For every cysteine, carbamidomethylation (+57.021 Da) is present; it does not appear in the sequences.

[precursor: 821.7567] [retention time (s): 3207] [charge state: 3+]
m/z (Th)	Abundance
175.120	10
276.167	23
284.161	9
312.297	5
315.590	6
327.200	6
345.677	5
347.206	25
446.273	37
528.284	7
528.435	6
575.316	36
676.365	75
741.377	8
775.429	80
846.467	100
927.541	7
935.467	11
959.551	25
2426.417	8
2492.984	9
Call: STIMLYHISDSAGQLAVTEVATR
P(correct): 0.90
Not ruled out: none
Modified residues: none
Monoisotopic mass: 2462.2475 Da
Backbone bonds with an ion: 9 of 22
From protein: Advillin (AVIL, O75366)
Residues: 248-270
Order not shown by the fragments: S1-Q14
Marked peaks: 175.12 is y(1), 276.17 is y(2), 284.16 is b(3)-H2O, 347.21 is y(3), 446.27 is y(4), 528.28 is b(5)-H2O, 575.32 is y(5), 676.37 is y(6), 775.43 is y(7), 846.47 is y(8), 959.55 is y(9)

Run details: Taxon: Homo sapiens. Digested with trypsin. MS/MS fragmentation: HCD.